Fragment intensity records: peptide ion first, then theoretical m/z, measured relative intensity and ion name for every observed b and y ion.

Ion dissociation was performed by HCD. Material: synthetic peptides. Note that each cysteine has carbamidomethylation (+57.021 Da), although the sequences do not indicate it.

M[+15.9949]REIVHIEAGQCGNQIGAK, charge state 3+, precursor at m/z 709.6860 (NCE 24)
147.113,12.0 "y1+" / 218.150,4.0 "y2+" / 275.171,32.0 "y3+" / 388.255,6.0 "y4+" / 391.703,84.0 "b6++" / 448.245,62.0 "b7++" /
512.766,100.0 "b8++" / 548.284,98.0 "b9++" / 576.795,32.0 "b10++" / 640.824,53.0 "b11++" / 645.339,21.0 "b5+" / 673.330,36.0 "y13++" /
687.378,21.0 "y7+" / 720.840,26.0 "b12++" / 741.860,14.0 "y14++" / 749.350,6.0 "b13++" / 782.398,36.0 "b6+" / 806.372,4.0 "b14++" /
847.409,42.0 "y8+" / 870.401,31.0 "b15++" / 926.943,35.0 "b16++" / 955.454,13.0 "b17++" / 975.468,16.0 "y9+" / 990.973,19.0 "b18++" /
1024.524,5.0 "b8+" / 1032.489,59.0 "y10+" / 1103.526,47.0 "y11+" / 1232.569,50.0 "y12+" / 1345.653,5.0 "y13+"

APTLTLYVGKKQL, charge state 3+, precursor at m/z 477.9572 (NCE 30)
132.102,10.0 "y1+" / 169.097,40.0 "b2+" / 260.160,12.0 "y2+" / 270.145,16.0 "b3+" / 287.190,10.0 "y5++" / 336.724,26.0 "y6++" /
388.255,20.0 "y3+" / 418.255,32.0 "y7++" / 474.797,18.0 "y8++" / 516.350,8.0 "y4+" / 525.321,62.0 "y9++" / 573.372,100.0 "y5+" /
581.863,66.0 "y10++" / 597.361,12.0 "b6+" / 632.387,96.0 "y11++" / 672.440,64.0 "y6+" / 680.914,36.0 "y12++" / 835.504,62.0 "y7+" /
948.588,20.0 "y8+" / 1049.635,24.0 "y9+"

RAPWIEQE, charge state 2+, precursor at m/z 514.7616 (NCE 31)
148.060,30.0 "y1+" / 228.146,10.0 "b2+" / 256.142,7.0 "b4++" / 276.119,23.0 "y2+" / 312.684,5.0 "b5++" / 325.198,1.0 "b3+" /
377.206,9.0 "b6++" / 405.162,4.0 "y3+" / 511.278,63.0 "b4+" / 624.362,100.0 "b5+" / 753.404,82.0 "b6+" / 801.378,2.0 "y6+" /
881.463,19.0 "b7+"

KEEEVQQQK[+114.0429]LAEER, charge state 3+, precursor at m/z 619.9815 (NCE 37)
175.119,28.0 "y1+" / 258.145,6.0 "b2+" / 304.162,44.0 "y2+" / 387.187,5.0 "b3+" / 430.235,3.0 "y6++" / 433.204,23.0 "y3+" /
436.211,1.0 "b7++" / 494.265,1.0 "y7++" / 504.241,82.0 "y4+" / 516.230,16.0 "b4+" / 615.298,30.0 "b5+" / 617.325,100.0 "y5+" /
743.357,19.0 "b6+" / 859.463,40.0 "y6+" / 871.416,10.0 "b7+" / 987.522,19.0 "y7+" / 999.474,12.0 "b8+" / 1115.580,9.0 "y8+" /
1243.639,3.0 "y9+"

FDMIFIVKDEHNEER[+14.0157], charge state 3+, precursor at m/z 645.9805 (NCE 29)
189.135,2.0 "y1+" / 263.103,21.0 "b2+" / 318.177,4.0 "y2+" / 349.664,2.0 "y5++" / 394.143,21.0 "b3+" / 414.186,5.0 "y6++" /
447.220,2.0 "y3+" / 471.699,2.0 "y7++" / 507.227,6.0 "b4+" / 535.747,13.0 "y8++" / 561.263,6.0 "y4+" / 585.281,20.0 "y9++" /
641.823,24.0 "y10++" / 654.296,3.0 "b5+" / 698.322,4.0 "y5+" / 715.357,100.0 "y11++" / 771.899,33.0 "y12++" / 827.364,4.0 "y6+" /
837.419,32.0 "y13++" / 894.933,26.0 "y14++" / 942.391,11.0 "y7+" / 1070.486,7.0 "y8+" / 1109.570,2.0 "b9+" / 1169.555,6.0 "y9+" /
1282.639,1.0 "y10+"

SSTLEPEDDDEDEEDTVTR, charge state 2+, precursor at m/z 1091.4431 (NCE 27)
175.119,3.0 "y1+" / 276.119,16.0 "b3+" / 276.167,8.0 "y2+" / 375.235,4.0 "y3+" / 389.203,18.0 "b4+" / 476.283,9.0 "y4+" /
518.246,27.0 "b5+" / 591.310,6.0 "y5+" / 720.352,6.0 "y6+" / 744.341,1.0 "b7+" / 832.824,94.0 "y14++" / 849.395,7.0 "y7+" /
897.345,8.0 "y15++" / 953.887,2.0 "y16++" / 964.422,7.0 "y8+" / 1004.411,2.0 "y17++" / 1093.464,7.0 "y9+" / 1208.491,7.0 "y10+" /
1323.518,8.0 "y11+" / 1438.545,8.0 "y12+" / 1567.588,3.0 "y13+" / 1664.641,100.0 "y14+" / 1793.683,8.0 "y15+"

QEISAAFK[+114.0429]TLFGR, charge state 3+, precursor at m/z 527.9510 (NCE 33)
175.119,11.0 "y1+" / 232.140,18.0 "y2+" / 246.650,2.0 "y4++" / 258.108,11.0 "b2+" / 371.193,4.0 "b3+" / 379.209,51.0 "y3+" /
418.243,14.0 "y6++" / 491.777,16.0 "y7++" / 492.293,49.0 "y4+" / 527.296,9.0 "y8++" / 562.814,3.0 "y9++" / 593.341,100.0 "y5+" /
600.299,4.0 "b6+" / 606.330,9.0 "y10++" / 662.872,2.0 "y11++" / 747.367,7.0 "b7+" / 835.478,21.0 "y6+" / 982.547,12.0 "y7+" /
1053.584,6.0 "y8+" / 1211.653,2.0 "y10+"

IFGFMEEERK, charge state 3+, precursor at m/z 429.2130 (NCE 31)
147.113,10.0 "y1+" / 261.160,8.0 "b2+" / 303.214,16.0 "y2+" / 318.181,3.0 "b3+" / 345.674,3.0 "y5++" / 411.195,34.0 "y6++" /
432.257,23.0 "y3+" / 484.729,27.0 "y7++" / 513.240,54.0 "y8++" / 561.299,46.0 "y4+" / 586.774,29.0 "y9++" / 690.342,100.0 "y5+" /
821.382,97.0 "y6+" / 968.451,16.0 "y7+" / 1025.472,28.0 "y8+"

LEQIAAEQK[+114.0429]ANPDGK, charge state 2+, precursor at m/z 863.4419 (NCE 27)
147.113,2.0 "y1+" / 204.134,20.0 "y2+" / 243.134,20.0 "b2+" / 319.161,5.0 "y3+" / 371.193,96.0 "b3+" / 416.214,73.0 "y4+" /
484.277,23.0 "b4+" / 530.257,30.0 "y5+" / 555.314,19.0 "b5+" / 586.289,2.0 "y10++" / 601.294,30.0 "y6+" / 621.807,4.0 "y11++" /
626.351,13.0 "b6+" / 678.349,6.0 "y12++" / 742.379,24.0 "y13++" / 755.393,12.0 "b7+" / 806.900,19.0 "y14++" / 843.432,21.0 "y7+" /
883.452,9.0 "b8+" / 971.490,24.0 "y8+" / 1100.533,46.0 "y9+" / 1125.590,8.0 "b9+" / 1171.570,79.0 "y10+" / 1196.627,11.0 "b10+" /
1242.607,100.0 "y11+" / 1310.670,22.0 "b11+" / 1355.691,28.0 "y12+" / 1407.723,2.0 "b12+" / 1483.750,5.0 "y13+" / 1522.750,5.0 "b13+"

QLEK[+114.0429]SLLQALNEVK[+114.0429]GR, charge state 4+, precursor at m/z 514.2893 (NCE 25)
175.119,2.0 "y1+" / 232.140,33.0 "y2+" / 237.643,9.0 "y3++" / 242.150,18.0 "b2+" / 287.177,8.0 "y4++" / 371.193,6.0 "b3+" /
376.876,7.0 "y9+++" / 407.227,7.0 "b6++" / 408.720,14.0 "y6++" / 414.570,21.0 "y10+++" / 452.265,2.0 "y11+++" / 463.769,9.0 "b7++" /
465.262,19.0 "y7++" / 474.278,100.0 "y3+" / 481.276,4.0 "y12+++" / 500.780,45.0 "y8++" / 527.798,7.0 "b8++" / 561.988,4.0 "y13+++" /
563.317,8.0 "b9++" / 564.810,65.0 "y9++" / 573.347,34.0 "y4+" / 605.002,8.0 "y14+++" / 613.330,7.0 "b4+" / 619.859,6.0 "b10++" /
621.352,58.0 "y10++" / 642.697,5.0 "y15+++" / 676.880,6.0 "b11++" / 677.894,6.0 "y11++" / 700.362,2.0 "b5+" / 702.389,21.0 "y5+" /
721.410,3.0 "y12++" / 741.402,12.0 "b12++" / 813.446,10.0 "b6+" / 816.432,36.0 "y6+" / 926.531,3.0 "b7+" / 929.516,12.0 "y7+" /
1000.553,13.0 "y8+"